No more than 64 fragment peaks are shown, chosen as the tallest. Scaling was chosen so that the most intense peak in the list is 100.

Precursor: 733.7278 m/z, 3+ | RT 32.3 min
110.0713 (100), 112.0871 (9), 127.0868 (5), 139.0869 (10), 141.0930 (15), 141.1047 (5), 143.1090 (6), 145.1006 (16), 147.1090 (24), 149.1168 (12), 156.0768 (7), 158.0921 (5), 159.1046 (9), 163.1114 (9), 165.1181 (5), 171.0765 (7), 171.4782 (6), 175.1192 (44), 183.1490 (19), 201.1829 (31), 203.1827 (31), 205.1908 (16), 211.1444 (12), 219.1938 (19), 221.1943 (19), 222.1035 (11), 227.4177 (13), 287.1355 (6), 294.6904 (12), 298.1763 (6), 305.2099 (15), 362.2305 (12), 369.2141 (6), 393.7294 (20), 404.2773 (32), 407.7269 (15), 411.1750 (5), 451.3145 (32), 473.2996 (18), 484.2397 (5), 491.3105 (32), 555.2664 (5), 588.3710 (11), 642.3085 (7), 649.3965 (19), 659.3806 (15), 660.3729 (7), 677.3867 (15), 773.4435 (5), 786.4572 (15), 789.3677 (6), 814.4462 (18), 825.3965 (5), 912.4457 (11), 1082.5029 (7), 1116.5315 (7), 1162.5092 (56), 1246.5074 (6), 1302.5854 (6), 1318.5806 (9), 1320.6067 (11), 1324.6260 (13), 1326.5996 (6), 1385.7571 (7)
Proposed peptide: (+304.21)-VSWHPLSADEGQHK(+304.21)
Estimated confidence: near certain
Modifications: an iTRAQ 8-plex tag on the N-terminus and an iTRAQ 8-plex tag on K14
Cleavages seen: 7 of 13
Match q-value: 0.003
Residues the ladder does not order: P5-E10, G11-Q12
Assignments:
  110.0713 imm H
  294.6904 y2++
  298.1763 int. PLS
  305.2099 cleaved tag
  404.2773 b1
  407.7269 b4++
  411.1750 int. SWH
  451.3145 y1
  473.2996 b2-H2O
  484.2397 int. PLSAD
  491.3105 b2
  588.3710 y2
  649.3965 a3
  659.3806 b3-H2O
  677.3867 b3
  773.4435 y4
  814.4462 b4

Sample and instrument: Organism(s): Capra hircus. Experimental condition: strain: Anhui white goat; material: ovary; itraq mix: prepubertal and pubertal ovaries. Cleaved with trypsin. What were the spectra measured on? Q Exactive HF.